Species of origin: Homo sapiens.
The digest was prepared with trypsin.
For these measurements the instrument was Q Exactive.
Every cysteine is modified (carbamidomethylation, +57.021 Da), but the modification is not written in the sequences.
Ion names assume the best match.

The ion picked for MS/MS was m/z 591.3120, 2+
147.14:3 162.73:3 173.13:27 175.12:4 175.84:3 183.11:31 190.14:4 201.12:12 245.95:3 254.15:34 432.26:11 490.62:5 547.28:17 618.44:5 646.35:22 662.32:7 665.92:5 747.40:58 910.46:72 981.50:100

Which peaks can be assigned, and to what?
[(175.12, "y1"), (432.26, "y4"), (547.28, "y5"), (646.35, "y6"), (747.40, "y7"), (910.46, "y8"), (981.50, "y9"), (201.12, "b2"), (183.11, "b2-H2O"), (254.15, "b3-H2O"), (173.13, "a2")]

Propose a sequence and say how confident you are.
VTAYTVDVTGR (0.99)

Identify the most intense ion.
mz=981.50; ion=y9; description=the last 9 residues (AYTVDVTGR), charge 1+

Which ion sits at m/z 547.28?
The peak at m/z 547.28 is assigned to y5, which represents the last 5 residues (DVTGR), charge 1+.

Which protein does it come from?
Neuroblast differentiation-associated protein AHNAK (AHNAK, Q09666), residues 157 to 167.

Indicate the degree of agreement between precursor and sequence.
Referenced to the computed m/z of 591.3117, the error is +0.5 ppm.